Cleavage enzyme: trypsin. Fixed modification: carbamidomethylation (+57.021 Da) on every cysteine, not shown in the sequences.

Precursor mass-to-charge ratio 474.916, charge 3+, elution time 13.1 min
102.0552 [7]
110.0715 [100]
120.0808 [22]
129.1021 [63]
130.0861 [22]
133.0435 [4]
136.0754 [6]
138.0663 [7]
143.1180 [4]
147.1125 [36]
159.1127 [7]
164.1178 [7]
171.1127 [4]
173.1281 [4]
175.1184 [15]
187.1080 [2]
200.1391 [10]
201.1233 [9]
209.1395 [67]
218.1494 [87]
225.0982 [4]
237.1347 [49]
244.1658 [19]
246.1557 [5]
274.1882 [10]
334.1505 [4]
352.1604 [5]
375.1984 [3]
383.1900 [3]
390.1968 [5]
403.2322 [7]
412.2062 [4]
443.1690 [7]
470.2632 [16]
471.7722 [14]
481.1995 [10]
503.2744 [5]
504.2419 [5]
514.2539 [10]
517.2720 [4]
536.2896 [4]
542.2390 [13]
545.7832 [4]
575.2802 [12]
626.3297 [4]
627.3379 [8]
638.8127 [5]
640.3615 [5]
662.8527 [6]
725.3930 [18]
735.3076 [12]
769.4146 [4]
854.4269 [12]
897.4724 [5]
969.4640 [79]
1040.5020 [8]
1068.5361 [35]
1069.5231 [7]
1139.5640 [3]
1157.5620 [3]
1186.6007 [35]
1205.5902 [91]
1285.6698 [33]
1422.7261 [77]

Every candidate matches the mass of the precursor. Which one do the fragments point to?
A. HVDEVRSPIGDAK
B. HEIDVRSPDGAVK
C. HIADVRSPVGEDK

Option A, HVDEVRSPIGDAK. b and y ions with a match: 16 for A, 4 for B and 4 for C.

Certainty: very strong, 99%
Assignments: 110.0715 -> imm H | 1205.5902 -> b11 | 218.1494 -> y2 | 1422.7261 -> prec | 209.1395 -> a2 | 129.1021 -> y1-H2O | 237.1347 -> b2 | 147.1125 -> y1 | 1186.6007 -> y11 | 1285.6698 -> y12 | 130.0861 -> y1-NH3 | 471.7722 -> y9++ | 200.1391 -> y2-H2O | 481.1995 -> b4 | 201.1233 -> y2-NH3 | 102.0552 -> imm E | 638.8127 -> b12++ | 503.2744 -> y5 | 352.1604 -> b3 | 390.1968 -> y4 | 143.1180 -> internal IG-CO | 545.7832 -> b10++ | 171.1127 -> internal IG | 334.1505 -> b3-H2O | 517.2720 -> b9++ | 412.2062 -> b7++ | 536.2896 -> y10++ | 383.1900 -> internal PIGD